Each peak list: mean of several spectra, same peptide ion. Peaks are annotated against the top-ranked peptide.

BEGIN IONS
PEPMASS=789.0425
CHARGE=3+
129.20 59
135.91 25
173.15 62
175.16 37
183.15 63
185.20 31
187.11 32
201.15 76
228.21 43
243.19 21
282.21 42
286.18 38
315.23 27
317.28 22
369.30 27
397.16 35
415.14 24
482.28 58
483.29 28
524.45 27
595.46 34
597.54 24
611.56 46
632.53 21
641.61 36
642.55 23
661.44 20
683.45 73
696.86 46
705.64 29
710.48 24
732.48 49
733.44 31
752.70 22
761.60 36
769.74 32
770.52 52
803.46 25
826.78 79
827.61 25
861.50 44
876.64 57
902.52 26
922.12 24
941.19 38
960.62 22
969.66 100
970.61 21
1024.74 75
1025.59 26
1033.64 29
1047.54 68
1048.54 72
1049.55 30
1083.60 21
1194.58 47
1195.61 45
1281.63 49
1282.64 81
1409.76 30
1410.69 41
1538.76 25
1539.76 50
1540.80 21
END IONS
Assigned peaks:
- y1 +R, 175.16
- y3 +C[Carbamidomethyl]F, 482.28
- y4 +L, 595.46
- y5 +H, 732.48
- y6 +E, 861.50
- y8 +GE, 1047.54
- y8²⁺, 524.45
- y9 +F, 1194.58
- y10 +S, 1281.63
- y10²⁺, 641.61
- y11 +Q[Deamidated], 1410.69
- y11²⁺, 705.64
- y12 +E, 1539.76
- y12²⁺, 770.52
- y13²⁺ +I, 826.78
- y14²⁺ +V, 876.64
- y15²⁺ +E, 941.19
- y16²⁺ +G, 969.66
- y17²⁺ +Q, 1033.64
- b2 +VT, 201.15
- b5²⁺ +VQG, 243.19
- b14²⁺, 752.70
- y10-H2O²⁺, 632.53
- y16-H2O²⁺, 960.62
- b2-H2O, 183.15
- b3-H2O, 282.21
- a2, 173.15
- y12 M+1, 1540.80
Sequences that fit:
1) VTVQGEVIEQ[Deamidated]SFGEEHLC[Carbamidomethyl]FR [probable]
2) VTVQ[Deamidated]GEVIEQSFGEEHLC[Carbamidomethyl]FR [outside chance]
Chemical formula: C103H157N27O35S | Theoretical neutral mass: 2364.1056 Da | Share of listed intensity explained: 50% | Order taken from the database: V1-T2, G13-E14, C18-F19

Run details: The sample was prepared from Zea mays. Fragmentation technique: HCD. Low-resolution MS/MS; allow 0.5 m/z on fragment masses.